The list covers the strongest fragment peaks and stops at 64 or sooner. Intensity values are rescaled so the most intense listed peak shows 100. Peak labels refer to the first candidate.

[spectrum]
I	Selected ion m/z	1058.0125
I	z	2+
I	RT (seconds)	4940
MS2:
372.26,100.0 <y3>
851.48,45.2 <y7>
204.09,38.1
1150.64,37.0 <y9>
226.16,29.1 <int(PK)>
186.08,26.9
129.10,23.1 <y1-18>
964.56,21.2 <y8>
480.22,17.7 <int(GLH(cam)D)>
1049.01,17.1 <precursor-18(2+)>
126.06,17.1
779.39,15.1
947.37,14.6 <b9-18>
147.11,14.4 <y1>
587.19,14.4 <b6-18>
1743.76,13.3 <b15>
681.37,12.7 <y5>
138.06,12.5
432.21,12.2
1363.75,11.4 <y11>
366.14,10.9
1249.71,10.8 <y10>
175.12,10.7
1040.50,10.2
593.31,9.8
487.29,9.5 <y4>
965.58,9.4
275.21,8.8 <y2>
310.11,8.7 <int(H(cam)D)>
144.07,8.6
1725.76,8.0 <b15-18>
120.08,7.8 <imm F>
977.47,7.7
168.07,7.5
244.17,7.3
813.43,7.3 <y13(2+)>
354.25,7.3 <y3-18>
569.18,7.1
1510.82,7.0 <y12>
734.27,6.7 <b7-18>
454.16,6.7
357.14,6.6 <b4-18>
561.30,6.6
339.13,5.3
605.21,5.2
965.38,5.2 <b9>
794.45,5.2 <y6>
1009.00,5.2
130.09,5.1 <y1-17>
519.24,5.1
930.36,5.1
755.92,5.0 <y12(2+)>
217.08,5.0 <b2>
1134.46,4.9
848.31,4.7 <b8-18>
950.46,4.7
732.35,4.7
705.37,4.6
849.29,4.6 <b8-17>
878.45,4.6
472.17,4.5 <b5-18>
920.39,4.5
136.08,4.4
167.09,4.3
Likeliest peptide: ESGTDDFNVWIGLH(cam)DPKK - fairly confident
Modified residues: carbamidomethylation on H14
Calculated mass: 2114.0069 Da
Precursor error: +1.7 ppm
Explained intensity: 64%
Source protein: Lithostathine-1-alpha (REG1A, P05451)
Position in protein: 90-107
Neutral mass: 2114.010 Da

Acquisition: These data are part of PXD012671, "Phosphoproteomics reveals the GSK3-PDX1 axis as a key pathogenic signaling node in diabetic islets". Species in the dataset: Homo sapiens and Mus musculus. Experimental condition: material: pancreatic islets. The peptides come from proteins digested with trypsin. Spectra were acquired by HCD fragmentation; the instrument was Q Exactive.